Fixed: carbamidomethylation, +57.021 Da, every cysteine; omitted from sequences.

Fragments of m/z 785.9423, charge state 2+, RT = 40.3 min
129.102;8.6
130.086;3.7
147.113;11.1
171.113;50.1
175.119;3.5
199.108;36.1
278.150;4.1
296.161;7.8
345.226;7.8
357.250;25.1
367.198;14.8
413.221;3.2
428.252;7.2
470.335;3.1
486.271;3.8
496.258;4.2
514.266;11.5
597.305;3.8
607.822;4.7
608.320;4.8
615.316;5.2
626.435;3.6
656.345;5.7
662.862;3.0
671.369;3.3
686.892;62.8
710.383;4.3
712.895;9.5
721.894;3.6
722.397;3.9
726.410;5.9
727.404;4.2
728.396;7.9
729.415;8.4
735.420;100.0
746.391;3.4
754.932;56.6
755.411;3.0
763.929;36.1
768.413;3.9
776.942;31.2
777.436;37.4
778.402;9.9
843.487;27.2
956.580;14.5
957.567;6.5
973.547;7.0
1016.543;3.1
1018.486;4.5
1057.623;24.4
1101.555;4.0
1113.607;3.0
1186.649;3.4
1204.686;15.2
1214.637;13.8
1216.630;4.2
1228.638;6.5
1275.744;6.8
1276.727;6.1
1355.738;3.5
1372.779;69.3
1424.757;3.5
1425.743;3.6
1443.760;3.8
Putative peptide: TPPAFTLGCRLPLK
Probability correct: 99%
Modified residues: only the fixed ones | Monoisotopic mass: 1569.8701 Da | Order not fixed by the main ion series: G8-C9
Peak assignments: y1-H2O+ at 129.102; y1-NH3+ at 130.086; y1+ at 147.113; a2+ at 171.113; b2+ at 199.108; b3-H2O+ at 278.150; b3+ at 296.161; y3+ at 357.250; b4+ at 367.198; internal PPAF at 413.221; y4+ at 470.335; a5+ at 486.271; b5-H2O+ at 496.258; b5+ at 514.266; b6-H2O+ at 597.305; b11++ at 607.822; b11++ iso1 at 608.320; b6+ at 615.316; y5+ at 626.435; b12++ at 656.345; y12++ at 686.892; b7-H2O+ at 710.383; b13++ at 712.895; y13-H2O++ at 726.410; b7+ at 728.396; y13++ at 735.420; prec-H2O++ at 776.942; prec-NH3++ at 777.436; y7+ at 843.487; y8+ at 956.580; y9+ at 1057.623; b10+ at 1101.555; a11+ at 1186.649; y10+ at 1204.686; b11+ at 1214.637; y12-NH3+ at 1355.738; y12+ at 1372.779

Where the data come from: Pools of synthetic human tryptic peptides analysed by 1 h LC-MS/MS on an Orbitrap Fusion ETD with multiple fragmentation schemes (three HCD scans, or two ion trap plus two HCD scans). Conditions of this sample: run type: standard. Fragmented using HCD. These are synthetic peptides, not a digest.